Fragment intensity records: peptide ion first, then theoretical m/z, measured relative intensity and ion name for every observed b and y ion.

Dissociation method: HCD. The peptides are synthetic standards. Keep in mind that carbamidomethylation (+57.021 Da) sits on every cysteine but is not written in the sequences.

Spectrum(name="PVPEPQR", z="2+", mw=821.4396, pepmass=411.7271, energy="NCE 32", ions=[(626.326,100,"y5+"),(400.230,46,"y3+"),(197.128,15,"b2+"),(313.666,14,"y5++"),(175.119,9,"y1+"),(529.273,6,"y4+"),(725.394,3,"y6+")])

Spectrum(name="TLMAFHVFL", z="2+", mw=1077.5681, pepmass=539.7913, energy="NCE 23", ions=[(864.444,100,"y7+"),(215.139,60,"b2+"),(733.403,24,"y6+"),(662.366,10,"y5+"),(432.725,9,"y7++"),(800.412,8,"b7+"),(279.170,7,"y2+"),(346.180,7,"b3+"),(947.481,7,"b8+"),(132.102,5,"y1+"),(515.298,5,"y4+"),(489.267,4,"y8++"),(400.710,3,"b7++"),(474.244,3,"b8++"),(417.217,2,"b4+"),(701.344,2,"b6+"),(977.528,2,"y8+")])

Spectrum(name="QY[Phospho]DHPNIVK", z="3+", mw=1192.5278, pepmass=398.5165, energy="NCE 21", ions=[(285.684,100,"y5++"),(570.361,26,"y5+"),(147.113,18,"y1+"),(533.242,16,"y8++"),(474.684,11,"b7++"),(473.308,10,"y4+"),(624.181,10,"b4+"),(411.727,7,"y7++"),(246.181,6,"y2+"),(418.142,5,"b6++"),(524.218,5,"b8++"),(359.265,4,"y3+"),(312.594,3,"b4++"),(354.214,3,"y6++"),(372.096,1,"b2+"),(487.122,1,"b3+"),(948.361,1,"b7+")])

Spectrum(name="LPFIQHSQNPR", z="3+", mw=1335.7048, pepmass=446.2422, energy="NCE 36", ions=[(601.305,100,"y5+"),(738.364,94,"y6+"),(866.423,60,"y7+"),(369.686,35,"y6++"),(272.172,31,"y2+"),(514.273,27,"y4+"),(563.791,22,"y9++"),(386.215,19,"y3+"),(979.507,19,"y8+"),(175.119,12,"y1+"),(358.213,11,"b3+"),(490.257,11,"y8++"),(211.144,6,"b2+"),(612.318,6,"y10++"),(1126.575,6,"y9+"),(433.715,5,"y7++")])

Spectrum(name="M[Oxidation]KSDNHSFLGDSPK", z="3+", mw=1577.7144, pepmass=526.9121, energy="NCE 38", ions=[(244.166,100,"y2+"),(331.198,57,"y3+"),(503.246,44,"y5+"),(616.330,38,"y6+"),(850.430,33,"y8+"),(763.398,32,"y7+"),(147.113,26,"y1+"),(365.153,16,"b6++"),(652.299,16,"y12++"),(592.240,15,"b5+"),(408.669,14,"b7++"),(276.138,13,"b2+"),(494.248,9,"y9++"),(478.197,7,"b4+"),(551.270,7,"y10++"),(446.225,6,"y4+"),(482.203,6,"b8++"),(624.769,6,"b11++"),(363.170,4,"b3+"),(716.347,4,"y13++"),(538.745,3,"b9++"),(608.783,3,"y11++"),(987.489,3,"y9+"),(296.623,2,"b5++"),(567.256,2,"b10++"),(668.285,2,"b12++"),(729.298,2,"b6+"),(816.331,1,"b7+"),(1101.532,1,"y10+")])

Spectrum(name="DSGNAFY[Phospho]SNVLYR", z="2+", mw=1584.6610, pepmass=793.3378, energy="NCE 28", ions=[(1141.508,100,"y8+"),(994.439,94,"y7+"),(1212.545,55,"y9+"),(751.410,46,"y6+"),(451.266,39,"y3+"),(338.182,29,"y2+"),(445.168,26,"b5+"),(175.119,22,"y1+"),(571.258,20,"y8++"),(374.131,15,"b4+"),(550.335,10,"y4+"),(203.066,6,"b2+"),(606.776,6,"y9++"),(592.236,5,"b6+"),(664.378,5,"y5+")])

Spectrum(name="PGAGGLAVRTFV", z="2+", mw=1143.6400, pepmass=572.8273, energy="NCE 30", ions=[(1047.595,100,"y11+"),(155.081,72,"b2+"),(692.409,62,"y6+"),(919.536,60,"y9+"),(990.573,52,"y10+"),(226.119,51,"b3+"),(862.515,32,"y8+"),(514.288,26,"b11++"),(621.372,26,"y5+"),(453.246,22,"b6+"),(283.140,20,"b4+"),(805.493,19,"y7+"),(522.303,18,"y4+"),(623.351,15,"b8+"),(340.162,14,"b5+"),(118.086,13,"y1+"),(440.754,12,"b10++"),(524.283,11,"b7+"),(390.230,7,"b9++"),(265.155,6,"y2+"),(779.452,4,"b9+"),(1027.568,4,"b11+"),(880.500,3,"b10+")])

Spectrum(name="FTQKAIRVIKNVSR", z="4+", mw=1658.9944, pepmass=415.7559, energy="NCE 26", ions=[(504.983,100,"y13+++"),(262.151,35,"y2+"),(361.219,29,"y3+"),(475.262,28,"y4+"),(642.417,28,"y11++"),(578.370,27,"y10++"),(471.300,21,"y12+++"),(593.377,18,"b10++"),(428.614,17,"y11+++"),(249.123,11,"b2+"),(529.329,9,"b9++"),(175.119,6,"y1+"),(433.935,6,"b11+++"),(238.135,5,"y4++"),(385.916,5,"y10+++"),(472.787,5,"b8++"),(542.851,5,"y9++"),(395.920,4,"b10+++"),(408.259,4,"y7++"),(466.958,4,"b12+++"),(603.357,4,"y5+"),(650.398,4,"b11++"),(302.182,2,"y5++"),(486.309,2,"y8++")])